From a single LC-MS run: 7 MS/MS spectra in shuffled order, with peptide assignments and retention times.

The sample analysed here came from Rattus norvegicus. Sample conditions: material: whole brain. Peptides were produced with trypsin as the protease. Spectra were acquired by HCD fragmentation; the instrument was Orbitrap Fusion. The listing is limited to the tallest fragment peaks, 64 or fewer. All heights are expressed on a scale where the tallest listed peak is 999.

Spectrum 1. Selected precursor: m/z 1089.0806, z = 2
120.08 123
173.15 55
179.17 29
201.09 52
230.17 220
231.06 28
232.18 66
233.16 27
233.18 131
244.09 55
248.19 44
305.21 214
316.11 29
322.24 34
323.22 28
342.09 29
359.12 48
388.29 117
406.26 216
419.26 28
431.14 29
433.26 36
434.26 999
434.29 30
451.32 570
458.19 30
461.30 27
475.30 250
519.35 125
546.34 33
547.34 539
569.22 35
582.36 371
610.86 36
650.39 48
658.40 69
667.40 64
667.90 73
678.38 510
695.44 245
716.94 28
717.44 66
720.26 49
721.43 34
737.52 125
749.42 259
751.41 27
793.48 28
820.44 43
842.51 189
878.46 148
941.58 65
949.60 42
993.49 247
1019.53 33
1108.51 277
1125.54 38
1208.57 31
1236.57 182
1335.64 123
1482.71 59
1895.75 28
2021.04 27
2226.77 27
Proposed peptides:
  [+304.2071]-EIMAEDDQVFLMK[+304.2071] (secure, 99%)
Fragment assignments: y1+ = 451.32 | y2+ = 582.36 | y3+ = 695.44 | y4+ = 842.51 | y5+ = 941.58 | b1+ = 434.26 | b2+ = 547.34 | b3+ = 678.38 | b4+ = 749.42 | b5+ = 878.46 | b6+ = 993.49 | b7+ = 1108.51 | b8+ = 1236.57 | b9+ = 1335.64 | b10+ = 1482.71 | y1-NH3+ = 434.29 | a1+ = 406.26 | a2+ = 519.35 | a3+ = 650.39 | a4+ = 721.43 | a8+ = 1208.57 | int AE = 201.09 | int DD = 231.06 | int DQ = 244.09 | int AED = 316.11 | int DDQ = 359.12 | int AEDD = 431.14 | int DDQV = 458.19 | immonium F = 120.08 | cleaved tag = 305.21
tR = 71.1 min

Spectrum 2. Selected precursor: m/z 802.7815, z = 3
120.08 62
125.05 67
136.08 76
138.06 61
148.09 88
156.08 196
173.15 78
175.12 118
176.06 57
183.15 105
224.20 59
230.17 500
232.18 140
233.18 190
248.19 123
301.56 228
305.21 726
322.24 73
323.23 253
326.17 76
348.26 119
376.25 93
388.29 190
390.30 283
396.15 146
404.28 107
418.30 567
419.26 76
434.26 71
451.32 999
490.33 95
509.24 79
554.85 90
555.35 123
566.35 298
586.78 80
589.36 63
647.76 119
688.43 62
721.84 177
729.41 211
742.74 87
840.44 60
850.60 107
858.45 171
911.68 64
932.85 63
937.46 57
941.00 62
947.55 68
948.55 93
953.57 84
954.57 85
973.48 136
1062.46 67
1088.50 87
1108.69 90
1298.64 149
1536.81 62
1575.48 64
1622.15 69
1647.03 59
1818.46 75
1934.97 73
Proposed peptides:
  [+304.2071]-IK[+304.2071]EEPLDDEYDK[+304.2071] (secure, 99%)
Fragment assignments: y1+ = 451.32 | y2+ = 566.35 | y3+ = 729.41 | y4+ = 858.45 | y5+ = 973.48 | y6+ = 1088.50 | y8+ = 1298.64 | b1+ = 418.30 | b2+ = 850.60 | b3++ = 490.33 | b4+ = 1108.69 | b4++ = 554.85 | y4-H2O+ = 840.44 | a1+ = 390.30 | int PLD = 326.17 | immonium Y = 136.08 | cleaved tag = 305.21 | b4++ 13C = 555.35
tR = 40.4 min

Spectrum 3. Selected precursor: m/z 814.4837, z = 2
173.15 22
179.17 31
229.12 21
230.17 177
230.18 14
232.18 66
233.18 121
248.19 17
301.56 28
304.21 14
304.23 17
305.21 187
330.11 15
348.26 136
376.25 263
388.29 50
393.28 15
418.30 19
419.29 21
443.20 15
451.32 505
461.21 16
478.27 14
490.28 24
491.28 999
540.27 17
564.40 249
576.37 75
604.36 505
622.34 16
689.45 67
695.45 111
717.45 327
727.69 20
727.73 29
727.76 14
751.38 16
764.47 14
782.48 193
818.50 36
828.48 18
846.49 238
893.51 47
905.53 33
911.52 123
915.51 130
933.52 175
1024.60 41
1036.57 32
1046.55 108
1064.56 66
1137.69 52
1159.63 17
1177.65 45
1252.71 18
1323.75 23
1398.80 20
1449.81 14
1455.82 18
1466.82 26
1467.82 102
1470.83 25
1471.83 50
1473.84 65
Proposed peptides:
  [+304.2071]-ADILEMTVK[+304.2071] (secure, 99%)
Fragment assignments: y1+ = 451.32 | y4+ = 782.48 | y5+ = 911.52 | y6+ = 1024.60 | y7+ = 1137.69 | y8+ = 1252.71 | b1+ = 376.25 | b2+ = 491.28 | b3+ = 604.36 | b4+ = 717.45 | b5+ = 846.49 | b8+ = 1177.65 | y4-H2O+ = 764.47 | y5-H2O+ = 893.51 | b5-H2O+ = 828.48 | b8-H2O+ = 1159.63 | a1+ = 348.26 | a3+ = 576.37 | a4+ = 689.45 | a5+ = 818.50 | int DI = 229.12 | int EMTV = 461.21 | cleaved tag = 305.21
tR = 77.9 min

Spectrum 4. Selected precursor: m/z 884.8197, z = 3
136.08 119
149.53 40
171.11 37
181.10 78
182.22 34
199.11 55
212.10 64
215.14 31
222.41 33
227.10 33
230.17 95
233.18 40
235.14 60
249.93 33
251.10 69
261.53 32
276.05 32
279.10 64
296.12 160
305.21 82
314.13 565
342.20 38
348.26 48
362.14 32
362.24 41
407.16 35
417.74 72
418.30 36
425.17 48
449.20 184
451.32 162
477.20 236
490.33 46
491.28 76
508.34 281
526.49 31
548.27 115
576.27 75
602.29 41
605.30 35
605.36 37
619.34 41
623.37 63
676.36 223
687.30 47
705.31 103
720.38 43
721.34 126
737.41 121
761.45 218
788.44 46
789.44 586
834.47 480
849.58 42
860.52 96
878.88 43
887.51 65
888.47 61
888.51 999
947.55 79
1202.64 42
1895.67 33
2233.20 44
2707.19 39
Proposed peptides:
  [+304.2071]-GEQGLVPTDYVEILPNDGK[+304.2071] (secure, 99%)
Fragment assignments: y1+ = 451.32 | y2+ = 508.34 | y3+ = 623.37 | y4+ = 737.41 | y5+ = 834.47 | y5++ = 417.74 | y6+ = 947.55 | b1+ = 362.24 | b2+ = 491.28 | b3+ = 619.34 | b4+ = 676.36 | b5+ = 789.44 | b6+ = 888.51 | y2-H2O+ = 490.33 | y3-H2O+ = 605.36 | y4-NH3+ = 720.38 | a5+ = 761.45 | a6+ = 860.52 | int GL = 171.11 | int PT-H2O = 181.10 | int PT = 199.11 | int PN = 212.10 | int DY-CO = 251.10 | int DY = 279.10 | int PTD-H2O = 296.12 | int PTD = 314.13 | int VEI = 342.20 | int PTDY = 477.20 | int PTDYV = 576.27 | int PTDYVE = 705.31 | immonium Y = 136.08 | cleaved tag = 305.21
tR = 73.3 min

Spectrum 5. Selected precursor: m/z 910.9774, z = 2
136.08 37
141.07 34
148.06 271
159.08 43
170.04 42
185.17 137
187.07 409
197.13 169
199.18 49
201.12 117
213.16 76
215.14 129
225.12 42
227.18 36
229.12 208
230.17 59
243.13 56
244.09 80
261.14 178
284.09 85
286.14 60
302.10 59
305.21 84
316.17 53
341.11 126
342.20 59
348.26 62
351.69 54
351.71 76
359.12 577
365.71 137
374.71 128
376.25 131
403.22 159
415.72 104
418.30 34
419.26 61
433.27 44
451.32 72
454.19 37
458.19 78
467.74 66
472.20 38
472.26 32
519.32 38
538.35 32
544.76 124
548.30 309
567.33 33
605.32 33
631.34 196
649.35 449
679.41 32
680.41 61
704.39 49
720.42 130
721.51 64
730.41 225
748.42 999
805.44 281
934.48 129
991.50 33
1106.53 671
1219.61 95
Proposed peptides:
  [+304.2071]-AGDTVGEGDLLVELE (secure, 99%)
Fragment assignments: y1+ = 148.06 | y2+ = 261.14 | b1+ = 376.25 | b2+ = 433.27 | b3+ = 548.30 | b4+ = 649.35 | b5+ = 748.42 | b6+ = 805.44 | b7+ = 934.48 | b8+ = 991.50 | b9+ = 1106.53 | b10+ = 1219.61 | y2-H2O+ = 243.13 | b4-H2O+ = 631.34 | b5-H2O+ = 730.41 | a1+ = 348.26 | a5+ = 720.42 | int GE-CO = 159.08 | int LV-CO = 185.17 | int GE = 187.07 | int LL-CO = 199.18 | int TV = 201.12 | int LV = 213.16 | int LL = 227.18 | int DL = 229.12 | int GEG = 244.09 | int EGD-H2O = 284.09 | int VGE = 286.14 | int EGD = 302.10 | int DLL = 342.20 | int GEGD = 359.12 | cleaved tag = 305.21
tR = 78.7 min

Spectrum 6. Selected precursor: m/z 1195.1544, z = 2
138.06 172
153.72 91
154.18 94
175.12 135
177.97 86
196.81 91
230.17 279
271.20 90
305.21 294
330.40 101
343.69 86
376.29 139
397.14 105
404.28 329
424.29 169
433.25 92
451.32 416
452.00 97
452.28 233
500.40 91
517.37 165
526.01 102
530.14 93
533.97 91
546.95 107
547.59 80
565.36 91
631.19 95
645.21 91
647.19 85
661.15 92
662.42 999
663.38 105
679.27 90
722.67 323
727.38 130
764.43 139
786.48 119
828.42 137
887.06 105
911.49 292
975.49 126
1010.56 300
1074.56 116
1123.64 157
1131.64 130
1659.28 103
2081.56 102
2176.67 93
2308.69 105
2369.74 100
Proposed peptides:
  [+304.2071]-FM[+15.9949]QTFVLAPEGSVPNK[+304.2071] (secure, 99%)
Fragment assignments: y1+ = 451.32 | y2+ = 565.36 | y3+ = 662.42 | y8+ = 1131.64 | b1+ = 452.28 | b3+ = 727.38 | b4+ = 828.42 | b5+ = 975.49 | b6+ = 1074.56 | b3-CH4SO+ = 663.38 | b4-CH4SO+ = 764.43 | b5-CH4SO+ = 911.49 | b6-CH4SO+ = 1010.56 | b7-CH4SO+ = 1123.64 | a1+ = 424.29 | cleaved tag = 305.21
tR = 65.8 min

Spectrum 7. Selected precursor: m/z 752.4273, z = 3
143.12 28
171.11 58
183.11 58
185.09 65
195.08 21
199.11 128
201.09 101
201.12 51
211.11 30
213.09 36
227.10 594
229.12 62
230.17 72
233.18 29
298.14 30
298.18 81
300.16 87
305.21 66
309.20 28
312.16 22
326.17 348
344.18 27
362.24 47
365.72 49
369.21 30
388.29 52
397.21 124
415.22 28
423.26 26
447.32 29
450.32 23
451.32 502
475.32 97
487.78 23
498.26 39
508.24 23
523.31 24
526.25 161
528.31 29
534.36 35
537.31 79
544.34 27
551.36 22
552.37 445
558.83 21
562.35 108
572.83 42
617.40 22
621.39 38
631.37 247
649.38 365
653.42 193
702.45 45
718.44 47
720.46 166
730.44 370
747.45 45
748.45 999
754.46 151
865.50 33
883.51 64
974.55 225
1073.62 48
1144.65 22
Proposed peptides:
  [+304.2071]-GLSSVPEVAEVETTTK[+304.2071] (secure, 99%)
Fragment assignments: y1+ = 451.32 | y2+ = 552.37 | y3+ = 653.42 | y4+ = 754.46 | y5+ = 883.51 | b1+ = 362.24 | b2+ = 475.32 | b3+ = 562.35 | b4+ = 649.38 | b5+ = 748.45 | b7+ = 974.55 | b8+ = 1073.62 | b9+ = 1144.65 | y5-H2O+ = 865.50 | b3-H2O+ = 544.34 | b4-H2O+ = 631.37 | b5-H2O+ = 730.44 | a2+ = 447.32 | a3+ = 534.36 | a4+ = 621.39 | a5+ = 720.46 | int VA-CO = 143.12 | int VA = 171.11 | int LS-H2O = 183.11 | int PE-CO = 199.11 | int AE = 201.09 | int LS = 201.12 | int EV-H2O = 211.11 | int PE = 227.10 | int EV = 229.12 | int EVA = 300.16 | int VPE = 326.17 | int PEVA = 397.21 | int PEVAE = 526.25 | cleaved tag = 305.21
tR = 57.4 min